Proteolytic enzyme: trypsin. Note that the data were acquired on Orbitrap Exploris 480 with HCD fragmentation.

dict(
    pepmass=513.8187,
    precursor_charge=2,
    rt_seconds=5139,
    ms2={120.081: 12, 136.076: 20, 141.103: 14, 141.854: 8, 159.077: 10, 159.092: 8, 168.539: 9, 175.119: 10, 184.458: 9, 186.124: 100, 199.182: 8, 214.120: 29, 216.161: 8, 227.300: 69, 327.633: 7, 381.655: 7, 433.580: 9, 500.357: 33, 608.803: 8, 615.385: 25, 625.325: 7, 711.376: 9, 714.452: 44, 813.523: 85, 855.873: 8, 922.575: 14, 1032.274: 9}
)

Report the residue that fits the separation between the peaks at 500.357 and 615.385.
The residue mass of aspartate (D) is 115.027, which matches the gap of 115.028.

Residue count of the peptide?
The peptide has 9 residues.

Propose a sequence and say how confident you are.
1. NVVVDVLLR	0.99

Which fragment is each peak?
y1 175.119
y4 500.357
y5 615.385
y6 714.452
y7 813.523
b2 214.120
a2 186.124

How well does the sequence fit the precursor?
The calculated m/z is 513.8189, so the error is -0.5 ppm.

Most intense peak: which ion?
That peak, m/z 186.124, is a2: the first 2 residues (NV), charge 1+, minus CO.

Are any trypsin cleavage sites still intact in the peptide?
Missed sites: 0.